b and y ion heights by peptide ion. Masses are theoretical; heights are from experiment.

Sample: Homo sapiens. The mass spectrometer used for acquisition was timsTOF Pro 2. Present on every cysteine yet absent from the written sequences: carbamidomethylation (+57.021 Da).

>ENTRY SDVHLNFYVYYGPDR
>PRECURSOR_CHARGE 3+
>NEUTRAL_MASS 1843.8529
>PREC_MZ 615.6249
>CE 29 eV
# mass Int. annotation
439.19 1.000 b4
444.22 0.833 y4
607.28 0.455 y5
703.84 0.697 y11++
770.35 0.833 y6
1075.52 0.151 b9

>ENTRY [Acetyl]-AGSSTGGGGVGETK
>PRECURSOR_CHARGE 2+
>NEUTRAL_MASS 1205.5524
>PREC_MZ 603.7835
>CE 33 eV
# mass Int. annotation
258.11 0.609 b3
377.20 1.000 y3
434.22 0.804 y4
590.31 0.978 y6
704.36 0.565 y8
761.38 0.783 y9
949.46 0.217 y11

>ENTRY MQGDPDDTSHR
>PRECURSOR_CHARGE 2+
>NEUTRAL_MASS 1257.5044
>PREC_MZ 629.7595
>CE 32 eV
# mass Int. annotation
260.11 0.551 b2
312.18 0.265 y2
317.13 0.418 b3
399.21 0.459 y3
432.15 0.418 b4
500.26 0.541 y4
615.28 0.551 y5
730.31 0.245 y6
827.36 1.000 y7
942.39 0.265 y8
999.41 0.531 y9

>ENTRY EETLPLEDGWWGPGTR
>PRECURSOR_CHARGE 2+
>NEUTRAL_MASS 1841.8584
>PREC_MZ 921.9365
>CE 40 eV
# mass Int. annotation
259.09 0.511 b2
360.14 0.778 b3
430.24 0.600 y4
473.22 0.600 b4
487.26 1.000 y5
673.34 0.267 y6
1031.47 0.978 y9
1160.51 0.844 y10
1370.65 0.222 y12

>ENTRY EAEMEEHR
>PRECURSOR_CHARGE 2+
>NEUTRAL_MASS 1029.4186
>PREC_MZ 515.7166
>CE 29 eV
# mass Int. annotation
201.09 0.118 b2
312.18 0.322 y2
330.13 0.145 b3
441.22 0.582 y3
461.17 0.047 b4
570.26 1.000 y4
590.21 0.006 b5
701.30 0.875 y5
719.26 0.031 b6
830.35 0.279 y6
856.31 0.047 b7
901.38 0.148 y7